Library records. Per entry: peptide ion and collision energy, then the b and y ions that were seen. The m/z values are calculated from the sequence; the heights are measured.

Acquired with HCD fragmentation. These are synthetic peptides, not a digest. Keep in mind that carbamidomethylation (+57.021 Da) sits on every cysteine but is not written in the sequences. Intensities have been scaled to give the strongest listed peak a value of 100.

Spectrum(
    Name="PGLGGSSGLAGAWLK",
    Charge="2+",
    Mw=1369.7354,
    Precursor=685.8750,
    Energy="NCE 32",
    peakList={
    147.113: (51, "y1"),
    155.081: (95, "b2"),
    260.197: (31, "y2"),
    268.166: (41, "b3"),
    325.187: (15, "b4"),
    382.208: (7, "b5"),
    446.276: (21, "y3"),
    469.241: (9, "b6"),
    517.313: (10, "y4"),
    556.273: (7, "b7"),
    574.335: (25, "y5"),
    608.838: (8, "y13++"),
    645.372: (28, "y6"),
    726.378: (8, "b9"),
    758.456: (10, "y7"),
    797.415: (12, "b10"),
    815.477: (28, "y8"),
    854.437: (14, "b11"),
    902.509: (35, "y9"),
    925.474: (33, "b12"),
    989.541: (23, "y10"),
    1046.563: (39, "y11"),
    1103.584: (100, "y12"),
    1111.553: (15, "b13"),
    1216.668: (23, "y13"),
    1224.637: (6, "b14"),
    1273.690: (45, "y14")
}
)

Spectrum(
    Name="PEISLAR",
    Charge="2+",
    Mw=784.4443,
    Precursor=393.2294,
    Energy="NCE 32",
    peakList={
    175.119: (54, "y1"),
    227.103: (57, "b2"),
    246.156: (5, "y2"),
    340.187: (3, "b3"),
    359.240: (6, "y3"),
    446.272: (54, "y4"),
    559.356: (100, "y5")
}
)

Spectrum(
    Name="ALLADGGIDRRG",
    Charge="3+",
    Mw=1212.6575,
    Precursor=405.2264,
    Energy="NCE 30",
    peakList={
    185.128: (17, "b2"),
    194.624: (10, "y3++"),
    232.140: (1, "y2"),
    298.213: (1, "b3"),
    337.191: (2, "y6++"),
    365.701: (53, "y7++"),
    388.242: (10, "y3"),
    423.215: (14, "y8++"),
    458.733: (49, "y9++"),
    515.275: (100, "y10++"),
    571.817: (5, "y11++")
}
)